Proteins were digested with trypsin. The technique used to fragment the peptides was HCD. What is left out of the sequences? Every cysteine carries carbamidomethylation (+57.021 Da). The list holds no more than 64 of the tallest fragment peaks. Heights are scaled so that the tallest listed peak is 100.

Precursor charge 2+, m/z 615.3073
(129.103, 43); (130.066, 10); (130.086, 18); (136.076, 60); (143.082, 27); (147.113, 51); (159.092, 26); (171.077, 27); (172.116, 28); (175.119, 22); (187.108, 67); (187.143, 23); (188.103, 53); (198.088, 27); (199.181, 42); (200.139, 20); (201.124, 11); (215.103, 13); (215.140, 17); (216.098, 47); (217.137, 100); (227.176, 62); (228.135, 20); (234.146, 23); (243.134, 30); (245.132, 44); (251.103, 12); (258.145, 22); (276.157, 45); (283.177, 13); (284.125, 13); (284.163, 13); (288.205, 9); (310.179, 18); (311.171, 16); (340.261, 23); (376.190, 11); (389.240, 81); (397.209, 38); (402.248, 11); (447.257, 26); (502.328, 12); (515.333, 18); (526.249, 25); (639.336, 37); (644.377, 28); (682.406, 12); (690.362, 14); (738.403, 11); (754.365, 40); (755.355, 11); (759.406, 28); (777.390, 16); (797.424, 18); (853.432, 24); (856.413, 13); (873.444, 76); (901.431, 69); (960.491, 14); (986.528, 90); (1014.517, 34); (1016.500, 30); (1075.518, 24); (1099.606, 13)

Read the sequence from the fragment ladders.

The 2+ precursor at m/z 615.3073 corresponds to a neutral mass of 1228.600 Da.

Here is the y series, read from the C-terminus and starting from water plus a proton (19.018):
y1 147.113: +128.095 = K
y2 234.146: +87.033 = S
y3 397.209: +163.063 = Y
y4 526.249: +129.040 = E
y5 639.336: +113.087 = L/I
y6 754.365: +115.029 = D
y7 901.431: +147.066 = F
y8 1014.517: +113.086 = L/I
Going from the last y ion to the whole peptide (MH+): 215.09 = perhaps N + T, or Q + S (order unknown)

These singly charged ions give only part of the sequence: [215.09 Da]LFDLEYSK. I and L are not distinguished.

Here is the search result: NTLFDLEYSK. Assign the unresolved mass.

- NT: calculated 215.091, observed 215.09
Peptide mass: 1228.598 Da (calculated).

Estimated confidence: 0.99
Matched peaks: 147.11 [y1], 234.15 [y2], 397.21 [y3], 526.25 [y4], 639.34 [y5], 754.37 [y6], 901.43 [y7], 1014.52 [y8], 216.10 [b2], 129.10 [y1-H2O], 130.09 [y1-NH3], 198.09 [b2-H2O], 311.17 [b3-H2O], 188.10 [a2], 376.19 [int(LFD)], 136.08 [imm Y]
Further peaks fit a co-eluting peptide: MLLNDEINLR (2+, m/z 615.83): 175.12 [y1], 245.13 [b2], 288.21 [y2], 402.25 [y3], 515.33 [y4], 644.38 [y5], 759.41 [y6], 873.44 [y7], 986.53 [y8], 1099.61 [y9]